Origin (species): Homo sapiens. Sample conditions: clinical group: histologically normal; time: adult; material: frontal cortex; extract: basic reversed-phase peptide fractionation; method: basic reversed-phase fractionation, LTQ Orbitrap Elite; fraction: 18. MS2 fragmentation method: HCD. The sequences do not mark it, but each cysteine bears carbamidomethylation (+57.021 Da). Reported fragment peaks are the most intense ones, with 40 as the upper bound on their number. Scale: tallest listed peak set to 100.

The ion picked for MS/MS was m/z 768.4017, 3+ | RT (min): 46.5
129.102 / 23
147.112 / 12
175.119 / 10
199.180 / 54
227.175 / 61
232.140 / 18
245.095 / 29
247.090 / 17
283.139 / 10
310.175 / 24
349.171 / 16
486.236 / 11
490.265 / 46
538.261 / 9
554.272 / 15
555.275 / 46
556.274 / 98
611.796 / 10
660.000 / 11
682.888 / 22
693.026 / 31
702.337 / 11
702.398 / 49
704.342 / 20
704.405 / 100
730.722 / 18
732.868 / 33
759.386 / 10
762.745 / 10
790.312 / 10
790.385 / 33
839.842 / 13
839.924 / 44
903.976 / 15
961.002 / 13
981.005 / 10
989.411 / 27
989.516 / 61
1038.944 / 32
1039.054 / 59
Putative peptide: ILVGNKVDLESEREVSSSEGR
Probability: 0.60
Observed mass: 2302.183 Da
Peak assignments: 175.12 y1 | 199.18 a2 | 227.18 b2 | 232.14 y2 | 611.80 y11 2+